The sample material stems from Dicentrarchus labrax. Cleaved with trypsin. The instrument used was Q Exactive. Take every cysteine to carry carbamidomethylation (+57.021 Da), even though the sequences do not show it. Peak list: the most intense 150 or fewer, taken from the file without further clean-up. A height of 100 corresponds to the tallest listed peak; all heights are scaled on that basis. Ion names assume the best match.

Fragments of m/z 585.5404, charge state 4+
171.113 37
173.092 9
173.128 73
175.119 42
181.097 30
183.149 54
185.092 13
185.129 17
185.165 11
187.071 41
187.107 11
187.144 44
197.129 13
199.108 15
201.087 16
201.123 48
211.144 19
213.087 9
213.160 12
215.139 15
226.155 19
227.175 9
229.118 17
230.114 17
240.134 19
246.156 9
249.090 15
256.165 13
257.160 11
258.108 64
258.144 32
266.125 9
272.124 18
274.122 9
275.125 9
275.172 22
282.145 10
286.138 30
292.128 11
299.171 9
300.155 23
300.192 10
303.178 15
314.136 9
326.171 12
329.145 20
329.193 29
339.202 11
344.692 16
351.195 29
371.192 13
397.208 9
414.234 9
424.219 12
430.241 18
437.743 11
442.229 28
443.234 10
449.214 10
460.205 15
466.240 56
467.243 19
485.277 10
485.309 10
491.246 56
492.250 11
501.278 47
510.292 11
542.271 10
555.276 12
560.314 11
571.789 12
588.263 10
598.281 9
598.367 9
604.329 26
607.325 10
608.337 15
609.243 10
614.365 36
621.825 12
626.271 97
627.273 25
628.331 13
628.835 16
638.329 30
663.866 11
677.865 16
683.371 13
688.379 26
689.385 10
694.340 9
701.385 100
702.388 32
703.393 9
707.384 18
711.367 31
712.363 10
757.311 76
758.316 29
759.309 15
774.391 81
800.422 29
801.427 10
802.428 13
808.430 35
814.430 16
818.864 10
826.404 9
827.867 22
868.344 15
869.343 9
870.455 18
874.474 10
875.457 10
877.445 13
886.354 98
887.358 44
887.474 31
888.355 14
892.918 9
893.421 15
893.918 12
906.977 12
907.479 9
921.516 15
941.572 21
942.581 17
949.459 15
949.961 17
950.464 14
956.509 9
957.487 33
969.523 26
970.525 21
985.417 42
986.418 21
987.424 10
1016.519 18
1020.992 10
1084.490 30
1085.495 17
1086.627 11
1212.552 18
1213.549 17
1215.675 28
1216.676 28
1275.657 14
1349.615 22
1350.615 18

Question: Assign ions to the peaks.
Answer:
171.113  b2
175.119  y1
256.165  internal AAL
258.108  internal GEA
272.124  internal EAA
282.145  b3-H2O
299.171  internal LQG
300.155  b3
303.178  y2
329.145  internal GEAA
371.192  b4
414.234  a5
424.219  b5-H2O
442.229  b5
443.234  b5+i
449.214  y3-NH3
460.205  internal QGHH
466.240  y3
467.243  y3+i
609.243  y4-NH3
626.271  y4
627.273  y4+i
628.331  b12²⁺
628.835  b12²⁺+i
677.865  b13²⁺
757.311  y5
758.316  y5+i
827.867  y13-NH3²⁺
868.344  y6-H2O
869.343  y6-H2O+i
886.354  y6
887.358  y6+i
888.355  y6+2i
892.918  y14²⁺
893.421  y14²⁺+i
893.918  y14²⁺+2i
949.459  y15²⁺
949.961  y15²⁺+i
950.464  y15²⁺+2i
985.417  y7
986.418  y7+i
987.424  y7+2i
1084.490  y8
1085.495  y8+i
1212.552  y9
1213.549  y9+i
1349.615  y10
1350.615  y10+i

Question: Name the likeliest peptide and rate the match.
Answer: LGEAALLQGHHQVVEMCYQR, confident

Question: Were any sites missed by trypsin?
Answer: Missed sites: 0.